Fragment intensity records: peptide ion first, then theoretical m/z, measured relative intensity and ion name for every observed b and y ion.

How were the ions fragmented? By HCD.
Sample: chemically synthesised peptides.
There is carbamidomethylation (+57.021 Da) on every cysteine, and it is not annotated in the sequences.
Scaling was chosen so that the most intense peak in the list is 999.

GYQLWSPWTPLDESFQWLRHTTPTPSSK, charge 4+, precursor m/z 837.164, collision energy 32
1114.0608,999 (y19++)
349.1506,833 (b3+)
1164.5846,351 (y20++)
221.0921,275 (b2+)
418.2296,251 (y4+)
743.0429,226 (y19+++)
462.2347,221 (b4+)
871.1028,215 (y22+++)
616.3301,178 (y6+)
1008.9923,167 (y17++)
648.3140,122 (b5+)
951.4789,122 (y16++)
900.1135,102 (y23+++)
717.3777,96 (y7+)
1306.1506,89 (y22++)
776.7255,80 (y20+++)
735.3461,79 (b6+)
1257.6243,79 (y21++)
886.9576,76 (y15++)
818.4254,63 (y8+)
147.1128,61 (y1+)
1065.5343,59 (y18++)
955.4843,48 (y9+)
1349.6666,44 (y23++)
1111.5854,42 (y10+)
843.4415,39 (y14++)
234.1448,39 (y2+)
769.9073,33 (y13++)
260.1423,28 (y5++)
1410.7488,26 (y12+)
705.8781,21 (y12++)
556.2964,16 (y10++)
519.2773,14 (y5+)

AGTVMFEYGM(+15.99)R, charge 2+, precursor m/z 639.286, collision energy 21
949.3906,999 (y7+)
818.3502,853 (y6+)
671.2817,351 (y5+)
542.2391,270 (y4+)
329.1819,225 (b4+)
460.2224,215 (b5+)
379.1758,181 (y3+)
607.2908,161 (b6+)
230.1135,148 (b3+)
1048.4591,119 (y8+)
524.7332,119 (y8++)
575.2570,111 (y9++)
475.1989,72 (y7++)
736.3334,51 (b7+)
175.1190,49 (y1+)
899.3968,45 (b8+)
322.1544,34 (y2+)
603.7678,23 (y10++)
1103.4536,19 (b10+)
956.4182,12 (b9+)
409.6787,11 (y6++)
129.0659,7 (b2+)
1149.5067,7 (y9+)

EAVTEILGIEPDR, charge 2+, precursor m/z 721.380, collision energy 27
686.3468,999 (y6+)
799.4308,613 (y7+)
516.2413,353 (y4+)
1142.6052,314 (y10+)
912.5149,281 (y8+)
387.1987,230 (y3+)
201.0870,190 (b2+)
643.3297,189 (b6+)
1041.5575,160 (y9+)
629.3253,143 (y5+)
530.2457,137 (b5+)
300.1554,91 (b3+)
756.4138,75 (b7+)
813.4352,66 (b8+)
401.2031,65 (b4+)
175.1190,47 (y1+)
1241.6736,39 (y11+)
926.5193,28 (b9+)
621.3405,13 (y11++)
1055.5619,8 (b10+)
571.8062,8 (y10++)
290.1459,5 (y2+)
456.7611,2 (y8++)
521.2824,2 (y9++)

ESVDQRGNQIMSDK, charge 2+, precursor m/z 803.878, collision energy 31
588.7932,999 (y10++)
349.1718,640 (y3+)
480.2122,577 (y4+)
1258.5845,431 (b11+)
147.1128,361 (y1+)
739.3568,360 (y13++)
1127.5439,341 (b10+)
1014.4599,321 (b9+)
262.1397,271 (y2+)
1460.6434,227 (b13+)
593.2963,193 (y5+)
507.7336,167 (b9++)
1345.6165,127 (b12+)
892.4193,119 (y8+)
564.2756,99 (b10++)
695.8408,62 (y12++)
646.3066,57 (y11++)
431.1772,51 (b4+)
886.4013,43 (b8+)

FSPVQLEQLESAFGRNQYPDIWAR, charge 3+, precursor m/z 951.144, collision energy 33
545.3195,999 (y4+)
1147.0717,976 (y19++)
1090.5297,918 (y18++)
1211.1010,868 (y20++)
1026.0083,519 (y17++)
905.4370,443 (y15++)
840.9157,394 (y14++)
961.9790,380 (y16++)
175.1190,283 (y1+)
1309.1615,281 (y22++)
1260.6351,263 (y21++)
757.3992,254 (y6+)
235.1077,167 (b2+)
688.3469,151 (y11++)
797.3997,142 (y13++)
761.8811,132 (y12++)
432.2354,123 (y3+)
431.2289,116 (b4+)
920.4625,83 (y7+)
559.2875,79 (b5+)
332.1605,65 (b3+)
246.1561,63 (y2+)
672.3715,53 (b6+)
1162.5640,51 (y9+)
660.3464,45 (y5+)
902.4548,30 (b16++)
379.2032,29 (y6++)
659.8362,27 (y10++)
1048.5210,26 (y8+)
1352.6775,22 (y23++)
801.4141,15 (b7+)

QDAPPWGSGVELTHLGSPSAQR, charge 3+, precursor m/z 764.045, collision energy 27
988.5029,999 (y19++)
939.9765,649 (y18++)
798.4105,429 (y16++)
315.1299,314 (b3+)
702.3529,266 (y7+)
244.0928,217 (b2+)
1024.0214,170 (y20++)
891.4501,120 (y17++)
815.4370,110 (y8+)
769.8997,103 (y15++)
558.2994,67 (y5+)
726.3837,53 (y14++)
952.4959,51 (y9+)
476.7516,42 (y9++)
1053.5436,40 (y10+)
412.1827,36 (b4+)
645.3315,35 (y6+)
527.2755,30 (y10++)
1081.5349,29 (y21++)
695.3148,21 (b6+)
175.1190,15 (y1+)
648.3387,15 (y12++)
583.8174,14 (y11++)
1295.6703,13 (y12+)
794.8914,9 (b15++)
374.2146,7 (y3+)

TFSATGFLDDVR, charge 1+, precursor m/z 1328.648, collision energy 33
274.1874,999 (y2+)
389.2143,214 (y3+)
175.1190,193 (y1+)
821.4152,23 (y7+)
504.2412,22 (y4+)
249.1234,21 (b2+)
993.5000,21 (y9+)
336.1554,20 (b3+)
922.4629,17 (y8+)
1080.5320,17 (y10+)
617.3253,17 (y5+)
565.2617,13 (b6+)
407.1925,12 (b4+)
764.3937,11 (y6+)
1227.6005,11 (y11+)
712.3301,10 (b7+)
508.2402,7 (b5+)

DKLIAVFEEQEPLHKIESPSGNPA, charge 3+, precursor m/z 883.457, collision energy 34
187.1077,999 (y2+)
357.2133,217 (b3+)
244.1292,172 (b2+)
470.2973,94 (b4+)
640.4028,61 (b6+)
541.3344,52 (b5+)
542.2569,48 (y6+)
301.1506,32 (y3+)
787.4713,22 (b7+)
629.2889,18 (y7+)
1045.5564,17 (b9+)
1054.0571,17 (b18++)
1231.6317,15 (b22++)
1346.7063,12 (y13+)
1302.6576,10 (b11+)
916.5139,10 (b8+)
999.5106,10 (y10+)
1174.6102,9 (b21++)
1146.5790,8 (y21++)
1090.0370,8 (y20++)
1173.6150,7 (b10+)
1136.5695,6 (y11+)
946.0198,6 (b16++)
700.3588,5 (b12++)
358.1721,5 (y4+)

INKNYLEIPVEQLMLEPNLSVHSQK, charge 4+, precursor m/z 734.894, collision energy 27
650.3436,999 (y17+++)
975.0117,804 (y17++)
875.4622,621 (b7+)
505.2749,599 (y9++)
1009.5425,587 (y9+)
988.5462,463 (b8+)
691.8585,298 (y12++)
438.2347,244 (b7++)
748.4005,222 (y13++)
812.4298,217 (y14++)
876.9511,187 (y15++)
685.3628,161 (y6+)
626.3383,153 (y11++)
1138.5851,144 (y10+)
499.2623,132 (y4+)
499.2694,132 (y13+++)
362.2034,116 (y3+)
633.3355,114 (b5+)
926.4853,103 (y16++)
746.4196,97 (b6+)
721.3879,96 (b12++)
494.7767,94 (b8++)
1251.6692,94 (y11+)
569.7962,83 (y10++)
688.0382,66 (y18+++)
912.4897,56 (y8+)
598.3307,53 (y5+)
1382.7097,52 (y12+)
798.4468,51 (y7+)
147.1128,45 (y1+)
543.3031,40 (b9++)
1031.5537,35 (y18++)
777.9299,35 (b13++)
356.2292,32 (b3+)
470.2722,32 (b4+)
228.1343,30 (b2+)
592.8373,28 (b10++)
843.4502,26 (b14++)
1184.6674,25 (b10+)
1313.7100,24 (b11+)
373.7134,22 (b6++)
275.1714,21 (y2+)
657.3586,20 (b11++)
584.9698,20 (y15+++)

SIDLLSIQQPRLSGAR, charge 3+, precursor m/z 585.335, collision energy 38
606.8440,999 (y11++)
777.4415,926 (y14++)
201.1234,720 (b2+)
316.1503,633 (b3+)
175.1190,629 (y1+)
663.3860,628 (y12++)
719.9281,348 (y13++)
429.2344,240 (b4+)
563.3280,199 (y10++)
506.7859,173 (y9++)
542.3184,96 (b5+)
378.7274,75 (y7++)
390.2096,61 (y4+)
303.1775,54 (y3+)
252.1505,49 (y5++)

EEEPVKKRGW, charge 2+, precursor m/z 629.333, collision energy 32
870.5308,999 (y7+)
435.7690,822 (y7++)
674.4097,480 (y5+)
999.5734,294 (y8+)
546.3147,238 (y4+)
259.0925,237 (b2+)
500.2903,226 (y8++)

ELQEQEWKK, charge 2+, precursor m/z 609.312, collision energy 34
847.4308,999 (y6+)
975.4894,611 (y7+)
461.2871,599 (y3+)
275.2078,549 (y2+)
147.1128,474 (y1+)
718.3882,430 (y5+)
590.3297,360 (y4+)
243.1339,189 (b2+)
544.7904,187 (y8++)
488.2484,171 (y7++)
371.1925,134 (b3+)
1088.5735,44 (y8+)
757.3363,32 (b6+)
500.2351,30 (b4+)
628.2937,20 (b5+)
1071.5105,16 (b8+)
943.4156,11 (b7+)

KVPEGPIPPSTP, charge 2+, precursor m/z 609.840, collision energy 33
116.0706,999 (y1+)
498.2558,754 (y5+)
721.4243,687 (b7+)
217.1183,241 (y2+)
1103.6095,194 (b11+)
228.1707,122 (b2+)
401.2031,113 (y4+)
409.7422,91 (b8++)
1002.5618,90 (b10+)
511.2875,62 (b5+)
818.4771,49 (b8+)
991.5095,34 (y10+)
325.2234,34 (b3+)
304.6738,28 (b6++)
454.2660,25 (b4+)
458.2686,20 (b9++)
608.3402,20 (b6+)
765.4141,18 (y8+)
361.2158,14 (b7++)
915.5298,12 (b9+)

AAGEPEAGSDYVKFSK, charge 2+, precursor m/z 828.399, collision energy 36
200.1030,999 (b3+)
509.3082,674 (y4+)
1101.5575,628 (y10+)
143.0815,541 (b2+)
1327.6528,529 (y12+)
381.2133,491 (y3+)
664.3301,464 (y12++)
1030.5204,443 (y9+)
234.1448,373 (y2+)
771.4399,323 (y6+)
1230.6001,259 (y11+)
608.3766,221 (y5+)
329.1456,196 (b4+)
147.1128,160 (y1+)
973.4989,152 (y8+)
886.4669,122 (y7+)
551.2824,68 (y10++)
615.8037,59 (y11++)
555.2409,45 (b6+)
515.7639,21 (y9++)
426.1983,16 (b5+)
626.2780,11 (b7+)